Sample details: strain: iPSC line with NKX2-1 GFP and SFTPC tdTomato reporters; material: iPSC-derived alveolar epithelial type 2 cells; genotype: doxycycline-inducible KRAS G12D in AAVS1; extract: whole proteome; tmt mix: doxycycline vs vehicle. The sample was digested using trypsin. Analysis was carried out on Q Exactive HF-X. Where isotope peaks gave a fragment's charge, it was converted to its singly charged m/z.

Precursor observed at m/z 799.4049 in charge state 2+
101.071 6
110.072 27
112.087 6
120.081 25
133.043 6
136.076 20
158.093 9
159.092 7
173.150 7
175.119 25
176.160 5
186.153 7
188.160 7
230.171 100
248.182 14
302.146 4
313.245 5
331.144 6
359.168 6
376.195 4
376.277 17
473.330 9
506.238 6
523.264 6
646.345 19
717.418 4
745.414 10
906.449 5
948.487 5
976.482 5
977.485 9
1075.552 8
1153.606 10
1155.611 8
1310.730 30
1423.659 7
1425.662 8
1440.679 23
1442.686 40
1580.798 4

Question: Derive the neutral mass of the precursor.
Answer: Applying (m/z − 1.00728) × 2 yields 1596.795 Da.

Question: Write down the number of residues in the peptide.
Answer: 12 residues in total.

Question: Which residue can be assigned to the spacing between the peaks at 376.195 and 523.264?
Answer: The spacing comes out at 147.069. That corresponds to phenylalanine (F), residue mass 147.068.

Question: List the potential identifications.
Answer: (ac)-MDK(tmt)VC(cam)AVFGGSR [firm]

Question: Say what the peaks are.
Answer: [(112.087, "imm R-NH3"), (120.081, "imm F"), (133.043, "imm C(cam)"), (158.093, "y1-NH3"), (175.119, "y1"), (230.171, "cleaved tag"), (302.146, "y3-NH3"), (331.144, "VC(cam)A internal"), (359.168, "y4-NH3"), (376.195, "y4"), (506.238, "y5-NH3"), (523.264, "y5"), (646.345, "b3"), (717.418, "a4"), (745.414, "b4"), (948.487, "a6"), (976.482, "b6"), (1075.552, "b7")]

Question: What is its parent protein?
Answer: 3-oxoacyl-[acyl-carrier-protein] reductase (CBR4, Q8N4T8), residues 1 to 12.

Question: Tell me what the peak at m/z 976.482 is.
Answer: The ion b6 gives the peak at m/z 976.482; it corresponds to the first 6 residues (MDKVCA), charge 1+.

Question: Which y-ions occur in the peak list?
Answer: y1, y4 and y5.